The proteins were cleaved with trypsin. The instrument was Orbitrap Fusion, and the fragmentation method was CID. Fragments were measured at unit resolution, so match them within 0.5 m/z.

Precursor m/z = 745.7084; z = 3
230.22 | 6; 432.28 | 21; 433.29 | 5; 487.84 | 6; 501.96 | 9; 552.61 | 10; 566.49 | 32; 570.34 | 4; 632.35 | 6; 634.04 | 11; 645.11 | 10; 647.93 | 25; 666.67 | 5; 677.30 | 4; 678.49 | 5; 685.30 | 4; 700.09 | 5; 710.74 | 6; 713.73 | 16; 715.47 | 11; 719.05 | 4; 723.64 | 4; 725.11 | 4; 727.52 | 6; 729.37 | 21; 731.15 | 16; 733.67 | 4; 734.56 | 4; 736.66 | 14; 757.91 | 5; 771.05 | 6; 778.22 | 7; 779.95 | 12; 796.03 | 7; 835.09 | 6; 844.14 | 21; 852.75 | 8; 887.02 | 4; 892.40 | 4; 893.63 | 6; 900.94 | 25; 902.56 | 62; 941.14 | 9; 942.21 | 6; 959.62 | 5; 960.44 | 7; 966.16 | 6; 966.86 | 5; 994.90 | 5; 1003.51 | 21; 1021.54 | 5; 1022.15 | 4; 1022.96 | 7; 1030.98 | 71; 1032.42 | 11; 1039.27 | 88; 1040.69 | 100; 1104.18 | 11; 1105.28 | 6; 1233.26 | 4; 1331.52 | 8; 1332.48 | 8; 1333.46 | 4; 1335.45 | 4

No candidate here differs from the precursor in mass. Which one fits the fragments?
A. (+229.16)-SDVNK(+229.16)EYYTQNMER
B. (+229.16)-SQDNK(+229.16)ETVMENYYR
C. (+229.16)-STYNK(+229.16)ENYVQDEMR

(A)
Number of matched b and y ions: 21 for A, 3 for B and 6 for C.

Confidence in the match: firm, 99%
Fragment annotation: 501.96 b5 2+, 552.61 y8 2+, 566.49 b6 2+, 645.11 b4, 647.93 b7 2+, 729.37 b8 2+, 778.22 y6, 779.95 b9 2+, 796.03 y10 2+, 852.75 y11 2+, 900.94 b11 2+, 902.56 y12 2+, 941.14 y7, 942.21 y7 isotope, 1030.98 b13 2+, 1104.18 y8, 1105.28 y8 isotope, 1233.26 y9